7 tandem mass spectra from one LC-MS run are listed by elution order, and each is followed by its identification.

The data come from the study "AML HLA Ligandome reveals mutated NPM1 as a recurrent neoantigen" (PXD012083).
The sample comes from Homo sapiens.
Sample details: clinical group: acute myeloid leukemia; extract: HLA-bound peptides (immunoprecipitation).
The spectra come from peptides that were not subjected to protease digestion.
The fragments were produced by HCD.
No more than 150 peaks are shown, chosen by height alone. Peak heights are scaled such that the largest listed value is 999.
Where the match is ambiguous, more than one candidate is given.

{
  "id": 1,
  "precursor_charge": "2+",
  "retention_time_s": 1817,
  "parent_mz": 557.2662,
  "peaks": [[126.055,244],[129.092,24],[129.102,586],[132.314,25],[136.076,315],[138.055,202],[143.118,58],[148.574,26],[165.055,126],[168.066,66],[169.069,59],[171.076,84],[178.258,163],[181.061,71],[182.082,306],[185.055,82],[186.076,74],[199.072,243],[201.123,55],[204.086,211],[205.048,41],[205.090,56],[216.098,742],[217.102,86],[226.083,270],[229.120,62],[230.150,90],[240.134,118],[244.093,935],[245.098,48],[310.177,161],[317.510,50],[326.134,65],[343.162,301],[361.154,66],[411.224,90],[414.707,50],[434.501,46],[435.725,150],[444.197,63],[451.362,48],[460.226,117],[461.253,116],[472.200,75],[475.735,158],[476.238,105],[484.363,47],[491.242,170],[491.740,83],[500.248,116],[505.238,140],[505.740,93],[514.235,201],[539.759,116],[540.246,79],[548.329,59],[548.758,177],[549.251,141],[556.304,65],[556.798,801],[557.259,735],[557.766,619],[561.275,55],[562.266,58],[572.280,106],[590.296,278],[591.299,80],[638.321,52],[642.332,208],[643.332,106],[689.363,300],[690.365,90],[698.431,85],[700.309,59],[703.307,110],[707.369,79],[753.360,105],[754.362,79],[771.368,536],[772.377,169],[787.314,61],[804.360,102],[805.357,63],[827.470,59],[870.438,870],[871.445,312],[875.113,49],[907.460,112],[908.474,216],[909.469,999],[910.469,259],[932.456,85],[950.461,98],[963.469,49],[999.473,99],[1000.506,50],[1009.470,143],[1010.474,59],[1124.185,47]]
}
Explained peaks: 136.076 immonium Y; 182.082 y1+; 201.123 internal EV-CO; 216.098 a2+; 217.102 a2+ iso1; 226.083 b2-H2O+; 229.120 internal EV; 230.150 internal TK; 244.093 b2+; 245.098 b2+ iso1; 310.177 y2+; 326.134 b3-NH3+; 343.162 b3+; 361.154 internal EKC; 411.224 y3+; 435.725 y7++; 460.226 internal VEKC; 461.253 internal KCTK; 472.200 b4+; 491.242 y8-H2O++; 491.740 y8-H2O++ iso1; 500.248 y8++; 514.235 y4+; 548.758 p-NH3++; 642.332 y5+; 643.332 y5+ iso1; 703.307 b6+; 753.360 y6-H2O+; 754.362 y6-H2O+ iso1; 771.368 y6+; 772.377 y6+ iso1; 804.360 b7+; 805.357 b7+ iso1; 870.438 y7+; 871.445 y7+ iso1; 932.456 b8+; 999.473 y8+
Sequence: NEVEKCTKY
Est. probability: 99%
Mods: none | Precursor mass error: +0.6 ppm | Protein's organism: Homo sapiens

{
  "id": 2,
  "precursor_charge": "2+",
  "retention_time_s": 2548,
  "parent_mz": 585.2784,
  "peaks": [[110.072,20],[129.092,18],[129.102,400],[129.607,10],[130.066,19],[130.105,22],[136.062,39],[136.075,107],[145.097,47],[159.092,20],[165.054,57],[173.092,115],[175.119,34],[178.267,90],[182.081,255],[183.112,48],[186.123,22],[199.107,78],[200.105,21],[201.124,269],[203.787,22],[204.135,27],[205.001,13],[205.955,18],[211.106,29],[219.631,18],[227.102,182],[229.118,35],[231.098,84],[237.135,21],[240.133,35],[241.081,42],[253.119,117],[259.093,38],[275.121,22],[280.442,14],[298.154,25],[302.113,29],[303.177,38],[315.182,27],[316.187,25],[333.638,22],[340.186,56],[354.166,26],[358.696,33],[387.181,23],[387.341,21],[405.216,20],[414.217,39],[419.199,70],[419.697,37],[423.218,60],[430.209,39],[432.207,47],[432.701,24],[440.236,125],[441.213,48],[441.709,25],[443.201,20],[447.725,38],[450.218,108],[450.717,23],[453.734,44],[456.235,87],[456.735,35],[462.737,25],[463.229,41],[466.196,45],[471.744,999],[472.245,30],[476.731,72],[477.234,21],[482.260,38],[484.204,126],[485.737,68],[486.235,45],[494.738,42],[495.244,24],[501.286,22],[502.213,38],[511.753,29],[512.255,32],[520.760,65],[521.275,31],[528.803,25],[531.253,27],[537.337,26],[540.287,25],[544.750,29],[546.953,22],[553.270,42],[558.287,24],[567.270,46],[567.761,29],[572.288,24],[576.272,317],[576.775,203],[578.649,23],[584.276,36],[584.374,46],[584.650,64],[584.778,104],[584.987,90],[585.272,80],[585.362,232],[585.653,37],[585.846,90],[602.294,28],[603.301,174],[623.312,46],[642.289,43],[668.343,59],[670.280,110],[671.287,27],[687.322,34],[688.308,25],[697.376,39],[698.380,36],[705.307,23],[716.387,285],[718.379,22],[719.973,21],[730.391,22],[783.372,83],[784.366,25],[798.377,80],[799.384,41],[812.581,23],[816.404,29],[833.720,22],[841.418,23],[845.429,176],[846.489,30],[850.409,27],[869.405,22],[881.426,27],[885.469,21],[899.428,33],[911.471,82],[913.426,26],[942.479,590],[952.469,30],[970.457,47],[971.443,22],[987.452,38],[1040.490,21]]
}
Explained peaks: 136.075 immonium Y; 159.092 immonium W; 182.081 y1+; 231.098 a2+; 241.081 b2-H2O+; 253.119 y2+; 259.093 b2+; 354.166 y3+; 387.181 b3+; 430.209 internal KDW; 447.725 y7-NH3++; 450.218 b7-H2O++; 450.717 b7-H2O++ iso1; 456.235 y7++; 456.735 y7++ iso1; 482.260 y4+; 484.204 b4-H2O+; 485.737 b8-H2O++; 486.235 b8-H2O++ iso1; 494.738 b8++; 495.244 b8++ iso1; 502.213 b4+; 511.753 y8-H2O++; 512.255 y8-H2O++ iso1; 520.760 y8++; 531.253 internal DWKT; 576.272 p-H2O++; 576.775 p-H2O++ iso1; 668.343 y5+; 670.280 b5-H2O+; 671.287 b5-H2O+ iso1; 688.308 b5+; 783.372 y6+; 798.377 b6-H2O+; 799.384 b6-H2O+ iso1; 816.404 b6+; 899.428 b7-H2O+; 911.471 y7+; 970.457 b8-H2O+; 971.443 b8-NH3+; 1040.490 y8+
Sequence: EEKDWKTAY
Est. probability: 99%
Mods: none | Precursor mass error: +1.9 ppm | Protein's organism: Homo sapiens

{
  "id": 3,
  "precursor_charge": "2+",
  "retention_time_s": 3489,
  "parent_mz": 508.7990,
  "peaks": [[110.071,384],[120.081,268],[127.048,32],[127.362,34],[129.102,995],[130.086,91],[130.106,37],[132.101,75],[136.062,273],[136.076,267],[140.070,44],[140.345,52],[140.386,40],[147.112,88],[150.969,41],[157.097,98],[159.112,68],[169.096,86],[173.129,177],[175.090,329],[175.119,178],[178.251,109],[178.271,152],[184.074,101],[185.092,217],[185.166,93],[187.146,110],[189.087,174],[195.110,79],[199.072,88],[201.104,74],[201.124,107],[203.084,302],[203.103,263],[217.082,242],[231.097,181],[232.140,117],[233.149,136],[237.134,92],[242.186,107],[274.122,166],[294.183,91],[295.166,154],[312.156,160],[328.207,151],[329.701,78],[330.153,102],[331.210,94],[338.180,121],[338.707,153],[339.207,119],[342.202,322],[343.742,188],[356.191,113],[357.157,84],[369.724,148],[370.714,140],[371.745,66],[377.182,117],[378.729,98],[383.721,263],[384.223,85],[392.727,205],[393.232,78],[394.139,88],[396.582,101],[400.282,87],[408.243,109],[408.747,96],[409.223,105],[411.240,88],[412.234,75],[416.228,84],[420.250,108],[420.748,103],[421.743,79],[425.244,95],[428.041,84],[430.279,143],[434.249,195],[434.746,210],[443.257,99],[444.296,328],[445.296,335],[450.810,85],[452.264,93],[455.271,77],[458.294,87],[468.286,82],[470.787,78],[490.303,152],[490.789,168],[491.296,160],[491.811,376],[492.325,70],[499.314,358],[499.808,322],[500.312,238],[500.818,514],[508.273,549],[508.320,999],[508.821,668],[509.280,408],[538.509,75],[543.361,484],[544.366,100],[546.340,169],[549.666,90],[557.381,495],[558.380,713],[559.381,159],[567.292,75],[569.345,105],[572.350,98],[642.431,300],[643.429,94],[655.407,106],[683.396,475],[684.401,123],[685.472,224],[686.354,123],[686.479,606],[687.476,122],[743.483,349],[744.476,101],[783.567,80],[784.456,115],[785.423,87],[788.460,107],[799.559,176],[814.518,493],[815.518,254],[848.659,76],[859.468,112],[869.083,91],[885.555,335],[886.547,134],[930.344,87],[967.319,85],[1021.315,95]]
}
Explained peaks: 175.090 a2+; 175.119 y1+; 203.084 b2+; 274.122 b3+; 357.157 b4-H2O+; 430.279 y4+; 543.361 y5+; 544.366 y5+ iso1; 642.431 y6+; 643.429 y6+ iso1; 743.483 y7+; 814.518 y8+; 815.518 y8+ iso1; 885.555 y9+
Sequence: MAATVIIAAR
Est. probability: 99%
Mods: none | Precursor mass error: -1.4 ppm | Protein's organism: Homo sapiens

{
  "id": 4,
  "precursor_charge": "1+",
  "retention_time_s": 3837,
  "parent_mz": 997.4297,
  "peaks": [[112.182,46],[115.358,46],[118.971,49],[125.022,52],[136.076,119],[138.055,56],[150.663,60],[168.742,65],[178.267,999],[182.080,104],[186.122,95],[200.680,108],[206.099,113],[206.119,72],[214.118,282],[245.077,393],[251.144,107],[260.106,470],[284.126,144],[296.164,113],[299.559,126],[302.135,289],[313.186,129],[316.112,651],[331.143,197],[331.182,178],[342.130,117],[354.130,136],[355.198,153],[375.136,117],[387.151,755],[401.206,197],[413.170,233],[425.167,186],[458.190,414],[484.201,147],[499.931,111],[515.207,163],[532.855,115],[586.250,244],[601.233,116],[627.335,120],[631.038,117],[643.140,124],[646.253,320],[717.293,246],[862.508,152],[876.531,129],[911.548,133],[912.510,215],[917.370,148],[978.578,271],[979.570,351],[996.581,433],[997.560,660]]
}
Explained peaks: 136.076 immonium Y; 182.080 y1+; 214.118 internal AAA; 245.077 b2+; 260.106 internal AMG; 316.112 b3+; 331.143 internal AAMG; 387.151 b4+; 458.190 b5+; 646.253 b7+; 717.293 b8+
Sequence: DEAAAMGAVY
Est. probability: 99%
Mods: none | Precursor mass error: +0.2 ppm | Protein's organism: Homo sapiens

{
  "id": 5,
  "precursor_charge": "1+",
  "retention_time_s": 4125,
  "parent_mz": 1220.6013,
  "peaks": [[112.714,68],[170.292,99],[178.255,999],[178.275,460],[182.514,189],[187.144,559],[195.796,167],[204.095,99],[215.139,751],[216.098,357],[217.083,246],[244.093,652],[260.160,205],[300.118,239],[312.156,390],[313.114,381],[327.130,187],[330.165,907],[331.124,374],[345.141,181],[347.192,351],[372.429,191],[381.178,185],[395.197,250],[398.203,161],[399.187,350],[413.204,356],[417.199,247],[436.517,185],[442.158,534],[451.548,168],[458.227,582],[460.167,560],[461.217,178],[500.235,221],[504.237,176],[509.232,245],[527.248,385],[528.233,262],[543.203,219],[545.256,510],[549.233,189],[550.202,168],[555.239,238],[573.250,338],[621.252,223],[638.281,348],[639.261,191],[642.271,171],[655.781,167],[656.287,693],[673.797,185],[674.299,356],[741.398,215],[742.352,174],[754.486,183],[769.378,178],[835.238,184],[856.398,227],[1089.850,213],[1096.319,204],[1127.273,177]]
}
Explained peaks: 187.144 a2+; 215.139 b2+; 260.160 y2+; 313.114 internal DQS-H2O; 327.130 internal QSE-H2O; 330.165 b3+; 331.124 internal DQS; 345.141 internal QSE; 347.192 y3+; 417.199 internal SELS; 458.227 b4+; 460.167 internal DQSE; 527.248 b5-H2O+; 528.233 b5-NH3+; 545.256 b5+; 656.287 b6-H2O+; 674.299 b6+; 769.378 b7-H2O+; 856.398 b8-H2O+
Sequence: TIDQSELSSQL
Est. probability: 99%
Mods: none | Precursor mass error: +0.7 ppm | Protein's organism: Homo sapiens

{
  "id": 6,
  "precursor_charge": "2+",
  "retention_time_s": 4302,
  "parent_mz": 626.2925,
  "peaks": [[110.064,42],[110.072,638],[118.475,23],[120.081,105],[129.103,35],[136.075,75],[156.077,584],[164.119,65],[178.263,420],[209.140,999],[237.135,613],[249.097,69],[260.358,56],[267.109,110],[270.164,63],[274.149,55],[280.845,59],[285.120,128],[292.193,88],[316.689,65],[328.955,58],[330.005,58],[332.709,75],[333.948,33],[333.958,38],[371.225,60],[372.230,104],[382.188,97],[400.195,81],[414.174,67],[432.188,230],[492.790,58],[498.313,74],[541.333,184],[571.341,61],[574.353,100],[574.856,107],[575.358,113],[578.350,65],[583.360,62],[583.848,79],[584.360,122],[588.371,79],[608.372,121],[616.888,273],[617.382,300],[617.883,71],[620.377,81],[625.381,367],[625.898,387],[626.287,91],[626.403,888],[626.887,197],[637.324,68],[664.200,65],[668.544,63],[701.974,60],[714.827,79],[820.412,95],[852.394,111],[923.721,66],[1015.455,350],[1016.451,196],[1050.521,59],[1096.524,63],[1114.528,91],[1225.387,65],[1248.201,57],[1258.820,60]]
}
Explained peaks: 110.072 immonium H; 120.081 immonium F; 136.075 immonium Y; 156.077 y1+; 209.140 a2+; 237.135 b2+; 267.109 y2-H2O+; 285.120 y2+; 382.188 b3-H2O+; 400.195 b3+; 414.174 y3-H2O+; 432.188 y3+; 820.412 b7+; 852.394 y7+; 1015.455 y8+; 1016.451 y8+ iso1; 1096.524 b9+; 1114.528 y9+
Sequence: HVYSFSVFEH
Est. probability: 99%
Mods: none | Precursor mass error: -1.3 ppm | Protein's organism: Homo sapiens

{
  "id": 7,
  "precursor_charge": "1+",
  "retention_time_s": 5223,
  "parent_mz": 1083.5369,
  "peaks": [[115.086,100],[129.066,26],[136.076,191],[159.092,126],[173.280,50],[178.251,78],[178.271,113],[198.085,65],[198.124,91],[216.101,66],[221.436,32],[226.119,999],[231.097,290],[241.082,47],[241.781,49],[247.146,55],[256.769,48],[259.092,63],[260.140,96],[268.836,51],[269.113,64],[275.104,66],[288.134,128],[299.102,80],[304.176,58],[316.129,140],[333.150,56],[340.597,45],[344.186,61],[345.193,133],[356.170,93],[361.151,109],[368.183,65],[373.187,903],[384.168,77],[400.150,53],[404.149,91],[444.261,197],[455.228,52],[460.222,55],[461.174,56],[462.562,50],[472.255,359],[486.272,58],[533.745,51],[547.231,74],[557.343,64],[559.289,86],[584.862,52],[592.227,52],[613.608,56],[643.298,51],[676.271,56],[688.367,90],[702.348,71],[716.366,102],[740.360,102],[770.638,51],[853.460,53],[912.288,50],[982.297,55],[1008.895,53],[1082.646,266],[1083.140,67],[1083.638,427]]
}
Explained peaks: 136.076 immonium Y; 231.097 b2+; 269.113 y2+; 344.186 b3+; 368.183 y3+; 643.298 y5+; 688.367 a6+; 716.366 b6+; 740.360 y6+; 853.460 y7+
Sequence: TELPQFVSY
Est. probability: 90%
Mods: none | Precursor mass error: +1.1 ppm | Protein's organism: Homo sapiens